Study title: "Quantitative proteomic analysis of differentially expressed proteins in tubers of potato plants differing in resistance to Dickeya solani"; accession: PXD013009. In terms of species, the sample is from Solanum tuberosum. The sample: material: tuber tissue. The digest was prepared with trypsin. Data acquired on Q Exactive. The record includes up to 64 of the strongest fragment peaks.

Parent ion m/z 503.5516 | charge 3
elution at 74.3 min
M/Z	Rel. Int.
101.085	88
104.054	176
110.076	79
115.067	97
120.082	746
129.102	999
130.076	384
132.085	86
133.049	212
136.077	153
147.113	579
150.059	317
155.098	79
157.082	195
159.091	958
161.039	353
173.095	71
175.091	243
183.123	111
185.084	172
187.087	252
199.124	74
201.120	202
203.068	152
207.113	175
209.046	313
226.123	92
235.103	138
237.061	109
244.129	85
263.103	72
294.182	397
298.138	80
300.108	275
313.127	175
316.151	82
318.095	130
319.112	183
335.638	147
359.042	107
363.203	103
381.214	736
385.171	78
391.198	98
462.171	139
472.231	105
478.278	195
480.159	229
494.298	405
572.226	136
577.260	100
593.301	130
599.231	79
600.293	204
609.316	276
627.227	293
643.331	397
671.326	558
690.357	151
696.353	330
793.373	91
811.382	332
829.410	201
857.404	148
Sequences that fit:
* SC[Methylthio]KDFADSDISFK	0.99
Molecular formula: C64H97N15O23S2; Intensity explained: 38%; Cleavages seen: 8 of 12; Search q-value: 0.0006; Order not fixed by the main ion series: S1-D4, S8-D9
Explained peaks: y1-H2O = 129.102, F immonium = 120.082, y3 = 381.214, y1 = 147.113, y4 = 494.298, y2 = 294.182, y7 = 811.382, y6 = 696.353, b5 = 627.227, b4 = 480.159, internal-DSD = 318.095, y3-H2O = 363.203, internal-KDF = 391.198, y7-H2O = 793.373, internal-SDI = 316.151, internal-SDI-H2O = 298.138, b11-H2O²⁺ = 599.231